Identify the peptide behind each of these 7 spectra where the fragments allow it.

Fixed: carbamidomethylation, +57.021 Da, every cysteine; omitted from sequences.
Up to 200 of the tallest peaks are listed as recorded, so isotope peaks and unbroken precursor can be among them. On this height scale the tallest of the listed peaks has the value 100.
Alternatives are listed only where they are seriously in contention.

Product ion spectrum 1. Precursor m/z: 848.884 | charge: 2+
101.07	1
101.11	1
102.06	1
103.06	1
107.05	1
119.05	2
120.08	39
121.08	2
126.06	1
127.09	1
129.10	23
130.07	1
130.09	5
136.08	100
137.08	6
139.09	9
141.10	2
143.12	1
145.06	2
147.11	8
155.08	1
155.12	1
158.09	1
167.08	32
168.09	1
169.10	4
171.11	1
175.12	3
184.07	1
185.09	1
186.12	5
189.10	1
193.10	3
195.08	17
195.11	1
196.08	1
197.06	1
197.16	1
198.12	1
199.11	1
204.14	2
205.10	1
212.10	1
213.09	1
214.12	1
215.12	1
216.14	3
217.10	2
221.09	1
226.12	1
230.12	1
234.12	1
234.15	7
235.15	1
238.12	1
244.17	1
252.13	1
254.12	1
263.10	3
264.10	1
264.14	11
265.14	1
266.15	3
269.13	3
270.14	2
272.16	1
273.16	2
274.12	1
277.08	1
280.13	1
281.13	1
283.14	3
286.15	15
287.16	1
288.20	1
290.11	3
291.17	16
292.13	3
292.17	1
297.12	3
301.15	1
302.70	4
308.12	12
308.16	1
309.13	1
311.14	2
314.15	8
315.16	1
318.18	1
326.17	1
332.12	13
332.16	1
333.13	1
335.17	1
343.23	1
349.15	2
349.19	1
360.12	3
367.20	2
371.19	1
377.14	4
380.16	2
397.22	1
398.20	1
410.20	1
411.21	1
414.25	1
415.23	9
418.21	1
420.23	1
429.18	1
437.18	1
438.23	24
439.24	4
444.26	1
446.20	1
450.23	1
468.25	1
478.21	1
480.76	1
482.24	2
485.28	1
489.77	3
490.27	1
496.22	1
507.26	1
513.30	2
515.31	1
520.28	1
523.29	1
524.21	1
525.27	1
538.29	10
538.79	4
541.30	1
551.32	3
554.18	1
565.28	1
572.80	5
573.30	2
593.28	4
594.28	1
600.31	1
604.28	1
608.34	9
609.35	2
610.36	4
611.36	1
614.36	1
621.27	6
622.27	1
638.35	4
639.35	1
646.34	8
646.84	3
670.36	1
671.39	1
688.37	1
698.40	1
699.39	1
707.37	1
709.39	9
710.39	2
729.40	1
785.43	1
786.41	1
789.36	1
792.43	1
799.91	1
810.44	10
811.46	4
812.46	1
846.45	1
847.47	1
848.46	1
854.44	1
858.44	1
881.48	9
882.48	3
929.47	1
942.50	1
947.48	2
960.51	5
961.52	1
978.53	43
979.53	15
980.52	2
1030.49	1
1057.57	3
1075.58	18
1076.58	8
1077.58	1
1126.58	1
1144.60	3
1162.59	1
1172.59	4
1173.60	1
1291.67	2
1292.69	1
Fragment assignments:
- 147.11: y1 +K
- 234.15: y2 +S
- 291.17: y3 +G
- 438.23: y4 +F
- 551.32: y5 +I
- 608.34: y6 +G
- 709.39: y7 +T
- 810.44: y8 +T
- 881.48: y9 +A
- 978.53: y10 +P
- 489.77: y10(2+)
- 1075.58: y11 +P
- 538.29: y11(2+)
- 145.06: b2 +SG
- 308.12: b3 +Y
- 129.10: y1-H2O
- 130.09: y1-NH3
- 216.14: y2-H2O
- 273.16: y3-H2O
- 420.23: y4-H2O
- 792.43: y8-H2O
- 960.51: y10-H2O
- 480.76: y10-H2O(2+)
- 1057.57: y11-H2O
- 1144.60: y12-H3PO4
- 572.80: y12-H3PO4(2+)
- 1291.67: y13-H3PO4
- 646.34: y13-H3PO4(2+)
- 290.11: b3-H2O
- 437.18: b4-H2O
- 524.21: b5-H3PO4
- 621.27: b6-H3PO4
- 789.36: b8-H3PO4
- 280.13: a3
- 141.10: int(PA-CO)
- 143.12: int(GI-CO)
- 169.10: int(PA)
- 171.11: int(GI)
- 193.10: int(GY-CO)
- 195.11: int(PP)
- 205.10: int(FG)
- 221.09: int(GY)
- 252.13: int(PAT-H2O)
- 266.15: int(PPA)
- 270.14: int(PAT)
- 272.16: int(TGI)
- 274.12: int(FGS-H2O)
- 283.14: int(YF-CO)
- 292.13: int(FGS)
- 311.14: int(YF)
- 367.20: int(PPAT)
- 371.19: int(PATT)
- 525.27: int(PPATTG)
- 541.30: int(PATTGI)
- 101.11: imm(K)
- 120.08: imm(F)
- 136.08: imm(Y)
- 121.08: imm(F) M+1
- 137.08: imm(Y) M+1
- 235.15: y2 M+1
- 292.17: y3 M+1
- 309.13: b3 M+1
- 439.24: y4 M+1
- 490.27: y10(2+) M+1
- 538.79: y11(2+) M+1
- 573.30: y12-H3PO4(2+) M+1
- 609.35: y6 M+1
- 622.27: b6-H3PO4 M+1
- 710.39: y7 M+1
- 882.48: y9 M+1
- 961.52: y10-H2O M+1
- 979.53: y10 M+1
- 980.52: y10 M+2
- 1076.58: y11 M+1
- 1077.58: y11 M+2
Possible sequences:
- SGYFS[Phospho]PPATTGIFGSK (prob. 99%)
Protein match: FAD-dependent oxidoreductase-like enzyme (NCU05559, Q7S704); Position in protein: 116-131

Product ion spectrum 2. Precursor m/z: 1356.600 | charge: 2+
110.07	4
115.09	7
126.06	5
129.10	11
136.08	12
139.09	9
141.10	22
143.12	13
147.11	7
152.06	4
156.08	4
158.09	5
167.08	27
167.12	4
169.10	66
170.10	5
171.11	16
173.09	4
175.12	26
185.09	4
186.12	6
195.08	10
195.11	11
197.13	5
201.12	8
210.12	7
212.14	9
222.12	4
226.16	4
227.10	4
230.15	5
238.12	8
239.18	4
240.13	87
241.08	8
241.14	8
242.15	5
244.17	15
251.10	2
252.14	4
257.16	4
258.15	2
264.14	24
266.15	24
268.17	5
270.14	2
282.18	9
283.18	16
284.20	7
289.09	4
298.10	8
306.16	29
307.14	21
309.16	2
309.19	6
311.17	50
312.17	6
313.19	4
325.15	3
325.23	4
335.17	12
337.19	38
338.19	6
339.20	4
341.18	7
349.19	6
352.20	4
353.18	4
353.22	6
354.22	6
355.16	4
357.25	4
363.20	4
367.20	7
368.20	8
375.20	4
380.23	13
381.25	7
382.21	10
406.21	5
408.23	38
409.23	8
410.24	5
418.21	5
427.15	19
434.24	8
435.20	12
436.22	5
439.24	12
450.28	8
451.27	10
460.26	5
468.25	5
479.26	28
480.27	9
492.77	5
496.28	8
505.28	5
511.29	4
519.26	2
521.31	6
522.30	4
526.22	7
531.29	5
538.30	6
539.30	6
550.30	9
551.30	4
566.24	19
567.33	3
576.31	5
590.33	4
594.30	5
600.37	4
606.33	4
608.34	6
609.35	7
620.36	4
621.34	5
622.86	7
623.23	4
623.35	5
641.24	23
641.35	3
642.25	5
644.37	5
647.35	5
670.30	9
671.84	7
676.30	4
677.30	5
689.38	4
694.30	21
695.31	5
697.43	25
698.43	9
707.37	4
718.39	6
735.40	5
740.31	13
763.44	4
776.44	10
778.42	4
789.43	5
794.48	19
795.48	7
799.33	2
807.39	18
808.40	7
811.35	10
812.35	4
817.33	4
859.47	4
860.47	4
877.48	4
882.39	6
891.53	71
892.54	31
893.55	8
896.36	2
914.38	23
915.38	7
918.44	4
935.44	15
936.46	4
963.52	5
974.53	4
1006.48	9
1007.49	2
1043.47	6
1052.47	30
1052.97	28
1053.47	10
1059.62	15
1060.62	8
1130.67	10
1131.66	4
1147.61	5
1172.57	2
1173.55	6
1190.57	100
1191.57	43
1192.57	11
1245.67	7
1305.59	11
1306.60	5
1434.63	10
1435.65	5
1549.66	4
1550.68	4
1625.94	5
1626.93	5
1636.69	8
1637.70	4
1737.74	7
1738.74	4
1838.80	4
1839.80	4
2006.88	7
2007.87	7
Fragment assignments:
- 175.12: y1 +R
- 306.16: y2 +M
- 435.20: y3 +E
- 566.24: y4 +M
- 694.30: y5 +Q
- 807.39: y6 +L
- 935.44: y7 +Q
- 1006.48: y8 +A
- 1190.57: y10 +PS
- 1305.59: y11 +D
- 1434.63: y12 +E
- 1549.66: y13 +D
- 1636.69: y14 +S
- 1737.74: y15 +T
- 1838.80: y16 +T
- 2006.88: y18 +PA
- 1052.47: y19(2+) +P
- 171.11: b2 +GI
- 284.20: b3 +L
- 158.09: y1-NH3
- 1043.47: y19-H2O(2+)
- 353.22: b4-H2O
- 511.29: b6-H3PO4
- 608.34: b7-H3PO4
- 877.48: b10-H3PO4
- 143.12: a2
- 252.14: int(PAT-H2O)
- 266.15: int(PPA)
- 270.14: int(PAT)
- 313.19: int(AQL)
- 367.20: int(PPAT)
- 468.25: int(PPATT)
- 1007.49: y8 M+1
- 1052.97: y19(2+) M+1
- 1053.47: y19(2+) M+2
- 1191.57: y10 M+1
- 1192.57: y10 M+2
- 1306.60: y11 M+1
- 1435.65: y12 M+1
- 1637.70: y14 M+1
- 1738.74: y15 M+1
- 1839.80: y16 M+1
- 2007.87: y18 M+1
Possible sequences:
- GILSAS[Phospho]PPATTSDEDPSAQLQMEMR (prob. 85%)
- GILS[Phospho]ASPPATTSDEDPSAQLQMEMR (prob. 15%)
These differ only in where the modification sits.
Protein match: Transcription factor CBF/NF-Y/archaeal histone domain-containing protein (NCU06623, Q7S9P3); Position in protein: 262-286

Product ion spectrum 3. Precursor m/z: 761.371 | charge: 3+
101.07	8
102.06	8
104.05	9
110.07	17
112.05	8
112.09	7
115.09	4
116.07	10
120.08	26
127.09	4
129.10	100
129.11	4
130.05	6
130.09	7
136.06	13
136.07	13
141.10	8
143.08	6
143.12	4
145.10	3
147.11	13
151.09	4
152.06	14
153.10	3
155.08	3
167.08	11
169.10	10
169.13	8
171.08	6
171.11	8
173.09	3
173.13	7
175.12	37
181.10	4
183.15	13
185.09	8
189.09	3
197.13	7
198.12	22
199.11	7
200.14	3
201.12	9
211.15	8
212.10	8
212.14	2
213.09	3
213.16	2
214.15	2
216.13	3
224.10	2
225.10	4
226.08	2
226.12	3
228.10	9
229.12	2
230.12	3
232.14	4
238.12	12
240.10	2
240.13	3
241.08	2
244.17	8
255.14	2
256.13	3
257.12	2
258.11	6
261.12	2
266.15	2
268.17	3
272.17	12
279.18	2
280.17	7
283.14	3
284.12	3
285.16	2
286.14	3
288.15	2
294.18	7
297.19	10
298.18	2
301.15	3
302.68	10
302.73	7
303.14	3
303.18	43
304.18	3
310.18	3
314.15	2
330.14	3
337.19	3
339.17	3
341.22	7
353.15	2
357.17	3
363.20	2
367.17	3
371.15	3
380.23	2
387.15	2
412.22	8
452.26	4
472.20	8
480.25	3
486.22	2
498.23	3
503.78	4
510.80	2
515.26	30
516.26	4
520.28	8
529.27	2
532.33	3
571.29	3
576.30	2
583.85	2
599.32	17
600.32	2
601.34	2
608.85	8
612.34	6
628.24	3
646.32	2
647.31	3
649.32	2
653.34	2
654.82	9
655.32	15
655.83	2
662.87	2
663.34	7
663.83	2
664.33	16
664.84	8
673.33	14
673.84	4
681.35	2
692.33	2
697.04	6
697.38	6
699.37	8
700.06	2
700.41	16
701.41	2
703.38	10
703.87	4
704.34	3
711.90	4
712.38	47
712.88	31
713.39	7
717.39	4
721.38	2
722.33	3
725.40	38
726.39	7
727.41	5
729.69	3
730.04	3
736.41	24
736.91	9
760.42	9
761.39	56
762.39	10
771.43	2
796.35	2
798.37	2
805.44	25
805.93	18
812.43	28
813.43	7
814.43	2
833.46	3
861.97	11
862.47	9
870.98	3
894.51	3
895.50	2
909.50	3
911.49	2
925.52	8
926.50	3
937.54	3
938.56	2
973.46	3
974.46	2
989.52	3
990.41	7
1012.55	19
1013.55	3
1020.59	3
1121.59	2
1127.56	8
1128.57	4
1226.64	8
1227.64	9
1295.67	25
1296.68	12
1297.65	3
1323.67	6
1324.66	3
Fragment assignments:
- 175.12: y1 +R
- 232.14: y2 +G
- 303.18: y3 +A
- 515.26: y5 +PD
- 725.40: y7 +PI
- 363.20: y7(2+)
- 812.43: y8 +S
- 925.52: y9 +L
- 1012.55: y10 +S
- 1127.56: y11 +D
- 1226.64: y12 +V
- 721.38: y14(2+) +KS
- 498.23: y5-NH3
- 1295.67: y13-H2O
- 712.38: y14-H2O(2+)
- 257.12: int(QGA)
- 280.17: int(LSP-H2O)
- 284.12: int(PDA)
- 298.18: int(LSP)
- 101.07: imm(Q)
- 112.09: imm(R-NH3)
- 120.08: imm(F)
- 129.11: imm(R)
- 304.18: y3 M+1
- 516.26: y5 M+1
- 712.88: y14-H2O(2+) M+1
- 713.39: y14-H2O(2+) M+2
- 813.43: y8 M+1
- 814.43: y8 M+2
- 1013.55: y10 M+1
- 1128.57: y11 M+1
- 1227.64: y12 M+1
- 1296.68: y13-H2O M+1
Possible sequences:
- FS[Phospho]NQGARKSVDSLSPIPDAGR (prob. 50%)
- FSNQGARKS[Phospho]VDSLSPIPDAGR (prob. 45%)
These differ only in where the modification sits.
Protein match: GARP complex component (NCU01172, Q1K861); Position in protein: 2-22

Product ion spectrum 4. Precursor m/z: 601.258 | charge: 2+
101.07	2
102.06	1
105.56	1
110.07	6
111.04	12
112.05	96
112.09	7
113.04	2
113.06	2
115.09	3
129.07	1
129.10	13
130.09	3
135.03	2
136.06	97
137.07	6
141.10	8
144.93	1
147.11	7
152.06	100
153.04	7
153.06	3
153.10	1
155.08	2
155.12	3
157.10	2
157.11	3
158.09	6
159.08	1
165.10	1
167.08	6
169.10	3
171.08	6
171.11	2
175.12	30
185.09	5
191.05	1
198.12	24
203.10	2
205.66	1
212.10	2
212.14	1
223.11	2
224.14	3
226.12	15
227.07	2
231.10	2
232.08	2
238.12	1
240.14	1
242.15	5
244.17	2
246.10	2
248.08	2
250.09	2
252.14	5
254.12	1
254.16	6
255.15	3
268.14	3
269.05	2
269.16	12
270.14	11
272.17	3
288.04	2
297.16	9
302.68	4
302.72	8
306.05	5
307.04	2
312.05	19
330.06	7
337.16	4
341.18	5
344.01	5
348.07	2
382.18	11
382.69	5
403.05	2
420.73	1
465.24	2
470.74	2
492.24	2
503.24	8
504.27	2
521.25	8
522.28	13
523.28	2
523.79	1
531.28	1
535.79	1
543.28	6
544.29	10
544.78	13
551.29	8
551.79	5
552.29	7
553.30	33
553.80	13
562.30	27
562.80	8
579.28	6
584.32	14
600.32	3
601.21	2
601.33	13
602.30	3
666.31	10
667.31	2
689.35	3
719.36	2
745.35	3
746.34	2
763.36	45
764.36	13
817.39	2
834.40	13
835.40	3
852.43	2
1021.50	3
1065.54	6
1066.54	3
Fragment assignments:
- 175.12: y1 +R
- 492.24: y4 +TTD
- 579.28: y5 +S
- 666.31: y6 +S
- 763.36: y7 +P
- 382.18: y7(2+)
- 834.40: y8 +A
- 269.05: b2 +TS[Phospho]
- 157.11: y1-H2O
- 158.09: y1-NH3
- 745.35: y7-H2O
- 746.34: y7-NH3
- 171.08: b2-H3PO4
- 270.14: b3-H3PO4
- 341.18: b4-H3PO4
- 112.09: imm(R-NH3)
- 382.69: y7(2+) M+1
- 764.36: y7 M+1
- 835.40: y8 M+1
Possible sequences:
- TS[Phospho]VAPSSTTDR (prob. 85%)
- T[Phospho]SVAPSSTTDR (prob. 15%)
These differ only in where the modification sits.
Protein match: FAR1 domain-containing protein (NCU07855, Q7SBV3); Position in protein: 237-247

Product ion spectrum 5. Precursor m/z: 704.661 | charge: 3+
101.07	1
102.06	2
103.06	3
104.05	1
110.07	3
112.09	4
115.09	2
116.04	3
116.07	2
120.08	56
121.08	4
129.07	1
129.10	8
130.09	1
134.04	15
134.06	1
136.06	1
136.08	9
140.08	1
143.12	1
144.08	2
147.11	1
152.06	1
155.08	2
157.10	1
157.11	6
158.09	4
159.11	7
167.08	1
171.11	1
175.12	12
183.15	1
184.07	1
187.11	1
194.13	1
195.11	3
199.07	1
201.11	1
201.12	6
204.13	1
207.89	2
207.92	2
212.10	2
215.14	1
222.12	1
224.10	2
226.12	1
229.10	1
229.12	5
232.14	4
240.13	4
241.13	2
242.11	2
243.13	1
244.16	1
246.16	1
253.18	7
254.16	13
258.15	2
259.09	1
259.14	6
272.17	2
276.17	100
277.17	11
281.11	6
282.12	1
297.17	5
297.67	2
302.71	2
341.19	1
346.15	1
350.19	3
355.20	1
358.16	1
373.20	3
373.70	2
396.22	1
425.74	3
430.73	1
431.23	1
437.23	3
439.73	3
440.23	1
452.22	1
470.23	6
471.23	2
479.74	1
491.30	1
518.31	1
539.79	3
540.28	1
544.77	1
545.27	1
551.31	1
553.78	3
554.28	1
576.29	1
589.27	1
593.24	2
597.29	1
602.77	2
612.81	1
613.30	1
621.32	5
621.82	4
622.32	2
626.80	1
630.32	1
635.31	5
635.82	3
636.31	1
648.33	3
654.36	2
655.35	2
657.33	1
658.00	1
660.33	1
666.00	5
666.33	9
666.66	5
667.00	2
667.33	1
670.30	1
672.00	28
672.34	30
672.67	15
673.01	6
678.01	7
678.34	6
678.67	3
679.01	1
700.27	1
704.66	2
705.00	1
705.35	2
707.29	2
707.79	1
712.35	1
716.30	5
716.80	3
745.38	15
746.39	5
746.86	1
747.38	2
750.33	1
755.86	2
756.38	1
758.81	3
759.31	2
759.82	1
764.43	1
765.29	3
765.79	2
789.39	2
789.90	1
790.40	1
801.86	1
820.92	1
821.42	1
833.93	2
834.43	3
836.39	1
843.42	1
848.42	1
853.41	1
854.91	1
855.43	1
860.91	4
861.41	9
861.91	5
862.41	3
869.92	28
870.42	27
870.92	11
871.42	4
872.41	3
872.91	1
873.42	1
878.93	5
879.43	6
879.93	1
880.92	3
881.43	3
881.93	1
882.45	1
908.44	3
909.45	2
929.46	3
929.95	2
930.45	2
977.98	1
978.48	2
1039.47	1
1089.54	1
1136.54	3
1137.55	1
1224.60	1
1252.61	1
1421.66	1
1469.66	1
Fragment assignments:
- 175.12: y1 +R
- 276.17: y2 +T
- 648.33: y6
- 745.38: y7 +P
- 373.20: y7(2+)
- 908.44: y8 +Y
- 1136.54: y10 +PM
- 1421.66: y13 +PTS
- 789.39: y14(2+) +R
- 254.16: b2 +RP
- 602.77: b10(2+)
- 157.11: y1-H2O
- 158.09: y1-NH3
- 259.14: y2-NH3
- 630.32: y6-H2O
- 880.92: y16-H3PO4(2+)
- 350.19: b3-H2O
- 437.23: b4-H3PO4
- 297.17: b5-H3PO4(2+)
- 396.22: b7-H3PO4(2+)
- 439.73: b8-H3PO4(2+)
- 553.78: b10-H3PO4(2+)
- 635.31: b11-H3PO4(2+)
- 712.35: b13-H3PO4(2+)
- 755.86: b14-H3PO4(2+)
- 869.92: b16-H3PO4(2+)
- 672.00: precursor-H3PO4(3+)
- 704.66: precursor(3+)
- 155.08: int(PG)
- 201.12: int(SL)
- 212.10: int(PN)
- 224.10: int(PGS-H2O)
- 229.12: int(LD)
- 242.11: int(PGS)
- 355.20: int(PGSL)
- 470.23: int(PGSLD)
- 104.05: imm(M)
- 112.09: imm(R-NH3)
- 136.08: imm(Y)
- 277.17: y2 M+1
- 297.67: b5-H3PO4(2+) M+1
- 373.70: y7(2+) M+1
- 440.23: b8-H3PO4(2+) M+1
- 471.23: int(PGSLD) M+1
- 554.28: b10-H3PO4(2+) M+1
- 635.82: b11-H3PO4(2+) M+1
- 672.34: precursor-H3PO4(3+) M+1
- 672.67: precursor-H3PO4(3+) M+2
- 673.01: precursor-H3PO4(3+) M+3
- 746.39: y7 M+1
- 789.90: y14(2+) M+1
- 790.40: y14(2+) M+2
- 870.42: b16-H3PO4(2+) M+1
- 870.92: b16-H3PO4(2+) M+2
- 871.42: b16-H3PO4(2+) M+3
- 881.43: y16-H3PO4(2+) M+1
- 881.93: y16-H3PO4(2+) M+2
- 909.45: y8 M+1
- 1137.55: y10 M+1
Possible sequences:
- RPNS[Phospho]RPTSPMYPGSLDTR (prob. 95%)
Protein match: Triacylglycerol lipase (NCU02148, Q7SER8); Position in protein: 552-569

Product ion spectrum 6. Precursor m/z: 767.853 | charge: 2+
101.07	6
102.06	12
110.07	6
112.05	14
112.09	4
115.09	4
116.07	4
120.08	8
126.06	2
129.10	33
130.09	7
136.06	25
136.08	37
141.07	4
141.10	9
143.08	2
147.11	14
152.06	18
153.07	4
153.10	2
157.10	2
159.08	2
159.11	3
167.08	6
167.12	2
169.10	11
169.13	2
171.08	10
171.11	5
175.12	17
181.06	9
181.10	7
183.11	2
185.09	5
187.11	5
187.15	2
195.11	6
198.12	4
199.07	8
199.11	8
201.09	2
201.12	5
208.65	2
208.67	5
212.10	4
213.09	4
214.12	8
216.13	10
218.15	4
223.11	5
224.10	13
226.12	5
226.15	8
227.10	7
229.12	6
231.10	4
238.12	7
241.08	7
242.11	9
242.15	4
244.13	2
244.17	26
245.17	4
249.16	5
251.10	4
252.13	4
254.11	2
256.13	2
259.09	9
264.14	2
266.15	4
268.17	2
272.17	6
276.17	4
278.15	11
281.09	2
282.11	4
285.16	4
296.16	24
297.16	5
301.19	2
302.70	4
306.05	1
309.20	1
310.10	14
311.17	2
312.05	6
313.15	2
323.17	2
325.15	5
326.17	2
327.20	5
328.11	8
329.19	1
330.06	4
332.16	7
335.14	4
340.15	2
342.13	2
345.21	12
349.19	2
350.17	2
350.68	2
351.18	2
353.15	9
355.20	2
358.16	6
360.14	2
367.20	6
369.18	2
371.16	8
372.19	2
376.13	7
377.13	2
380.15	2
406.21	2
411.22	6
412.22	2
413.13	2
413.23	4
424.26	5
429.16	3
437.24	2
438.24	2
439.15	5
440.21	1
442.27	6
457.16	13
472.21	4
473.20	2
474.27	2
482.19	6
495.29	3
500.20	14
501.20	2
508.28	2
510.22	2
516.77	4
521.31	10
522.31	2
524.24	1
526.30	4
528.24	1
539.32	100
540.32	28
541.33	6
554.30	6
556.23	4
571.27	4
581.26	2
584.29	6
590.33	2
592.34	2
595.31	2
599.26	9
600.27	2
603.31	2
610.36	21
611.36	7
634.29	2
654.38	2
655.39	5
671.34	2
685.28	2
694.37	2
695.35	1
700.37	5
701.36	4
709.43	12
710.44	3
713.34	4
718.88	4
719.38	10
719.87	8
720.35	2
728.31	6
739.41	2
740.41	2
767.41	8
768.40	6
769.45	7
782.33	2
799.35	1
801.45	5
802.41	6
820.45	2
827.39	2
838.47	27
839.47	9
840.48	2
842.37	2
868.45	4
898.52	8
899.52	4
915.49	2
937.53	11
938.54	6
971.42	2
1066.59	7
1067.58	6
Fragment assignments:
- 147.11: y1 +K
- 244.17: y2 +P
- 345.21: y3 +T
- 442.27: y4 +P
- 539.32: y5 +P
- 610.36: y6 +A
- 709.43: y7 +V
- 838.47: y8 +E
- 937.53: y9 +V
- 1066.59: y10 +E
- 159.08: b2 +AS
- 129.10: y1-H2O
- 130.09: y1-NH3
- 226.15: y2-H2O
- 327.20: y3-H2O
- 424.26: y4-H2O
- 521.31: y5-H2O
- 592.34: y6-H2O
- 411.22: y8-NH3(2+)
- 141.07: b2-H2O
- 242.11: b3-H3PO4
- 371.16: b4-H3PO4
- 500.20: b5-H3PO4
- 599.26: b6-H3PO4
- 728.31: b7-H3PO4
- 827.39: b8-H3PO4
- 266.15: int(APP)
- 268.17: int(VAP)
- 278.15: int(PPT-H2O)
- 296.16: int(PPT)
- 340.15: int(EEV-H2O)
- 358.16: int(EEV)
- 367.20: int(APPT)
- 102.06: imm(E)
- 245.17: y2 M+1
- 297.16: int(PPT) M+1
- 501.20: b5-H3PO4 M+1
- 540.32: y5 M+1
- 541.33: y5 M+2
- 600.27: b6-H3PO4 M+1
- 611.36: y6 M+1
- 839.47: y8 M+1
- 840.48: y8 M+2
- 938.54: y9 M+1
Possible sequences:
- AST[Phospho]EEVEVAPPTPK (prob. 50%)
- AS[Phospho]TEEVEVAPPTPK (prob. 50%)
These differ only in where the modification sits.
Protein match: SNF2-family ATP dependent chromatin remodeling factor snf21 (crf3-1, Q7RYI6); Position in protein: 1185-1198

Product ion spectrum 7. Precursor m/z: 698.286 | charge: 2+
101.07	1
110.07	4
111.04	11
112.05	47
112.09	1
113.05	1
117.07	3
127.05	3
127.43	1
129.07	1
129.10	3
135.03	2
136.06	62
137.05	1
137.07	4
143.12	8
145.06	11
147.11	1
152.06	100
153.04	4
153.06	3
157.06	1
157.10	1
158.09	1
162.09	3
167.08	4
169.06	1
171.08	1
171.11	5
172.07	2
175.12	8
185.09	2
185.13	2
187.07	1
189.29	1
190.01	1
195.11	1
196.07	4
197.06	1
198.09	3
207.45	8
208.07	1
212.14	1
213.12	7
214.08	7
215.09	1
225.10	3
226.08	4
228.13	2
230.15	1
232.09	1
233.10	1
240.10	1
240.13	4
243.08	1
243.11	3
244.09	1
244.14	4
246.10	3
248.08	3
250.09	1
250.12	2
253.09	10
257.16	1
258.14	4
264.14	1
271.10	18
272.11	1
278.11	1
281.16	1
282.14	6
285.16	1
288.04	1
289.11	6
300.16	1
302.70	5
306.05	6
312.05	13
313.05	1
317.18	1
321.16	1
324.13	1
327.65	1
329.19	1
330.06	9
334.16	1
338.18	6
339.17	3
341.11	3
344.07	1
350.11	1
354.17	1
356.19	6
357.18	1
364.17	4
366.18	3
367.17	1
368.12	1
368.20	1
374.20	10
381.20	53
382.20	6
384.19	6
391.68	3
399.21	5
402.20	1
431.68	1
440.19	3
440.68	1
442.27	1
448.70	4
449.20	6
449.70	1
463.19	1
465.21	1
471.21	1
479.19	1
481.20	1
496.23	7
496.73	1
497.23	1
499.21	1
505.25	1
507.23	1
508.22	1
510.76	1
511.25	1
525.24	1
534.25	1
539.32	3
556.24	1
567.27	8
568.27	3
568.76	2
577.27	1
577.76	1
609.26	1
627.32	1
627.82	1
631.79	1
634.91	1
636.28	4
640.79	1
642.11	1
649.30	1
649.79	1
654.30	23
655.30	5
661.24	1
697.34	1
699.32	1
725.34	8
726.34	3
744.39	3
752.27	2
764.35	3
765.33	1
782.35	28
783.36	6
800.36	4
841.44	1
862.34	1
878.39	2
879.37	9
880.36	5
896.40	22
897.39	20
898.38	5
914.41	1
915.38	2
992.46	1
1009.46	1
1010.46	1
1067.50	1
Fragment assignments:
- 175.12: y1 +R
- 752.27: y6
- 145.06: b2 +GS
- 289.11: b4 +SG
- 402.20: b5 +L
- 158.09: y1-NH3
- 244.14: y2-H3PO4
- 381.20: y3-H3PO4
- 496.23: y4-H3PO4
- 567.27: y5-H3PO4
- 654.30: y6-H3PO4
- 725.34: y7-H3PO4
- 782.35: y8-H3PO4
- 391.68: y8-H3PO4(2+)
- 896.40: y9-H3PO4
- 448.70: y9-H3PO4(2+)
- 505.25: y10-H3PO4(2+)
- 127.05: b2-H2O
- 214.08: b3-H2O
- 271.10: b4-H2O
- 384.19: b5-H2O
- 499.21: b6-NH3
- 117.07: a2
- 374.20: a5
- 649.30: precursor-H3PO4(2+)
- 240.13: int(SGL-H2O)
- 243.11: int(NGA)
- 258.14: int(SGL)
- 285.16: int(GLN)
- 324.13: int(ADH)
- 356.19: int(LNGA)
- 110.07: imm(H)
- 112.09: imm(R-NH3)
- 215.09: b3-H2O M+1
- 272.11: b4-H2O M+1
- 382.20: y3-H3PO4 M+1
- 568.27: y5-H3PO4 M+1
- 655.30: y6-H3PO4 M+1
- 726.34: y7-H3PO4 M+1
- 783.36: y8-H3PO4 M+1
Possible sequences:
- GSSGLNGASADHS[Phospho]R (prob. 98%)
Protein match: MIF4G domain-containing protein (NCU07868, U9WGE0); Position in protein: 78-91

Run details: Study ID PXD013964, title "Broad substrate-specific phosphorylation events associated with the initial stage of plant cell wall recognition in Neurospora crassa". The material is from Neurospora crassa. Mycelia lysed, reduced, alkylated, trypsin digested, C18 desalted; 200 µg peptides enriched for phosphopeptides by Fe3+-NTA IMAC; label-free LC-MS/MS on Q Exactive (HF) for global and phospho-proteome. The digestion used trypsin.